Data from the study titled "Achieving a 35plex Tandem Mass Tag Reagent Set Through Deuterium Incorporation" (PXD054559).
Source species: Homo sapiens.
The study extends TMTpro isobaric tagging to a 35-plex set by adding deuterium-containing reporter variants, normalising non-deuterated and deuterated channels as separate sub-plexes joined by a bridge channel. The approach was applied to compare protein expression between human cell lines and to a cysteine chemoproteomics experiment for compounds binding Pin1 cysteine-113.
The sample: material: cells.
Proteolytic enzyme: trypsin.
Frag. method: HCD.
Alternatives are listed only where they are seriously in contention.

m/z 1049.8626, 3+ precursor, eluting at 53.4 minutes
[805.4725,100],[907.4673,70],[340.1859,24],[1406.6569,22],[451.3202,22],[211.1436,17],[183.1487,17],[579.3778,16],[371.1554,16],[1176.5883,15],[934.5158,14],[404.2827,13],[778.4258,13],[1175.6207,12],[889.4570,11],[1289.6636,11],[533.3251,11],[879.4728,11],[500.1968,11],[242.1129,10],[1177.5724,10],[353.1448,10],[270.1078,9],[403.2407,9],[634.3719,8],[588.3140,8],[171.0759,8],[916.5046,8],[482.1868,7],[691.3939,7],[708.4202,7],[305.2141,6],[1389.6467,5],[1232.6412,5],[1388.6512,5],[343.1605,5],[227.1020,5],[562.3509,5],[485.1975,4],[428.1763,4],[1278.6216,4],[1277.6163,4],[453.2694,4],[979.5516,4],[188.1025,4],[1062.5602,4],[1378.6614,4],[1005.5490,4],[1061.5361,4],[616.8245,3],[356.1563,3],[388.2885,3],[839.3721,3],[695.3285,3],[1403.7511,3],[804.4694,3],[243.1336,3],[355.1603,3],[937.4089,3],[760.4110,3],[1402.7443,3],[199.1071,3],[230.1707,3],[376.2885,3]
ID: [TMTpro]-VETGSEPGDTEPLELGGP[Oxidation]GAEPEQK[TMTpro]
Assignment confidence: 75%
Measured neutral mass: 3146.566 Da
Explained peaks: internal GP[Oxidation] (171.0759), internal PL-CO (183.1487), internal EP-CO (199.1071), internal PL (211.1436), internal EP (227.1020), internal P[Oxidation]GA (242.1129), internal LE (243.1336), internal PGD (270.1078), whole tag (305.2141), internal EPL (340.1859), internal PEQ (355.1603), internal GSEP (371.1554), a1 (376.2885), y4^2+ (403.2407), b1 (404.2827), y1 (451.3202), internal PLEL (453.2694), internal PGDTE (500.1968), b2 (533.3251), y2-NH3 (562.3509), y2 (579.3778), y8^2+ (588.3140), y9^2+ (616.8245), b3 (634.3719), b4 (691.3939), y3 (708.4202), b5-H2O (760.4110), b5 (778.4258), y4 (805.4725), a6 (879.4728), b6-H2O (889.4570), b6 (907.4673), y5-H2O (916.5046), y5 (934.5158), y6 (1005.5490), b8 (1061.5361), y8 (1175.6207), y9 (1232.6412), b10 (1277.6163), b10 isotope (1278.6216), y10 (1289.6636), a11 (1378.6614), b11-H2O (1388.6512), b11-H2O isotope (1389.6467), y11 (1402.7443), y11 isotope (1403.7511), b11 (1406.6569)